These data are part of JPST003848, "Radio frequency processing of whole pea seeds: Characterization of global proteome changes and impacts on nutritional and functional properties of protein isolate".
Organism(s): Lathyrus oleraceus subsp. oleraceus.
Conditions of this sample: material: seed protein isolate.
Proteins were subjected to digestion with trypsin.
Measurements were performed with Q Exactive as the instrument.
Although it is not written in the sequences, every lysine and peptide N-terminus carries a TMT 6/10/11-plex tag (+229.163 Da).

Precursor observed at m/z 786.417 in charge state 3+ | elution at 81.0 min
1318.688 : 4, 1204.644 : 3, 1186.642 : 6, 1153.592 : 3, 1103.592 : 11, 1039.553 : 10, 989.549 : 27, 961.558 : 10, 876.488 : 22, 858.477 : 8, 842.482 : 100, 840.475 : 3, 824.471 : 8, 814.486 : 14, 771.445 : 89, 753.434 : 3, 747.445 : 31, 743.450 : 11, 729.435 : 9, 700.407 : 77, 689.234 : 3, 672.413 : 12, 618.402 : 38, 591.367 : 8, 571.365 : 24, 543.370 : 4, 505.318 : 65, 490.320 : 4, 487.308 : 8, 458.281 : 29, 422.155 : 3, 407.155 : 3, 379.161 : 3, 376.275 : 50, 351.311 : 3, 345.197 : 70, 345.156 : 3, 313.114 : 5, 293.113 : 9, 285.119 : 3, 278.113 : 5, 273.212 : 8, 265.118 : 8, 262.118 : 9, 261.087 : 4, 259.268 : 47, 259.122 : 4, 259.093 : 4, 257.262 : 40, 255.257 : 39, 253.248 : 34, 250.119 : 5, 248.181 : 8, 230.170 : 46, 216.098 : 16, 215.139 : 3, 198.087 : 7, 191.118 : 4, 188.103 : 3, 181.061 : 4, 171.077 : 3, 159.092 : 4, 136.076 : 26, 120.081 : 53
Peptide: N[Deamidated]ILEAAFNTNYEEIEK (almost certain, 99%)
Modified residues: deamidation on N1 | Molecular formula: C100[13C]8H167N21[15N]2O35 | Matched intensity: 80% | Backbone bonds with an ion: 15 of 15 | Neutral mass: 2356.229 Da
Matched peaks:
- Imm-F, 120.081
- Imm-Y, 136.076
- internal NT-CO, 188.103
- internal NT-H2O, 198.087
- internal NT, 216.098
- cleaved tag, 230.170
- internal NY-CO, 250.119
- internal EE, 259.093
- internal FN, 262.118
- internal YE-CO, 265.118
- internal NY, 278.113
- internal YE, 293.113
- b_1, 345.197
- y_1, 376.275
- internal TNY, 379.161
- internal NYE, 407.155
- internal YEE, 422.155
- b_2, 458.281
- y_2-H2O, 487.308
- y_2, 505.318
- a_3, 543.370
- b_3, 571.365
- y_3, 618.402
- a_4, 672.413
- b_4, 700.407
- y_4-H2O, 729.435
- a_5, 743.450
- y_4, 747.445
- b_5-H2O, 753.434
- b_5, 771.445
- a_6, 814.486
- b_6-H2O, 824.471
- b_6, 842.482
- y_5-H2O, 858.477
- y_5, 876.488
- a_7, 961.558
- b_7, 989.549
- y_6, 1039.553
- b_8, 1103.592
- y_7, 1153.592
- b_9, 1204.644
- b_10, 1318.688